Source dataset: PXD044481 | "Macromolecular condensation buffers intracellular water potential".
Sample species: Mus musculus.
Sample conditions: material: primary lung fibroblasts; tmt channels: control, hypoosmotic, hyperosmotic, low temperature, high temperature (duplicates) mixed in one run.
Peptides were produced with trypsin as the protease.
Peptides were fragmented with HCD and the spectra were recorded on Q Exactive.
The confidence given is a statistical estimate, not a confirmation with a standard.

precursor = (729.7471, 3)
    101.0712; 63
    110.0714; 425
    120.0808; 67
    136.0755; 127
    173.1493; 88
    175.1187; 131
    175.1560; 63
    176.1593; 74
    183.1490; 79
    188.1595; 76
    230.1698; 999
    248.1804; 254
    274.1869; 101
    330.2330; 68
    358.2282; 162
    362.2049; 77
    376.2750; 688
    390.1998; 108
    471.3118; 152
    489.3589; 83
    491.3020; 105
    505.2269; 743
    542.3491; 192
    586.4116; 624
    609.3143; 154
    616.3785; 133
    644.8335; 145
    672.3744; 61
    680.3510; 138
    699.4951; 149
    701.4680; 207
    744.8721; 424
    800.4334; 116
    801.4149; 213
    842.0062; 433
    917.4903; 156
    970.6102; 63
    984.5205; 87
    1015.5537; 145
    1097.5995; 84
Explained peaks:
y1: 376.2750
y2: 489.3589
y3: 586.4116
y4: 699.4951
y7: 970.6102
y11^2: 842.0062
b1: 390.1998
b2: 505.2269
b6^2: 609.3143
b7^2: 644.8335
b8^2: 680.3510
b9^2: 744.8721
b10^2: 801.4149
a1: 362.2049
cleaved tag: 230.1698
Leading candidate: (tmt)-C(cam)DPEK(tmt)EAAELPIK(tmt)
Match confidence: 99%
Mods: a TMT 6/10/11-plex tag on the N-terminus, carbamidomethylation on C1, a TMT 6/10/11-plex tag on K5 and a TMT 6/10/11-plex tag on K13; Calculated mass: 2186.2225 Da; Precursor mass error: -1.4 ppm; Matched intensity: 61%; From protein: Zinc transporter ZIP10 (Slc39a10, Q6P5F6); Position in protein: 153-165; Species: Mus musculus; Measured neutral mass: 2186.219 Da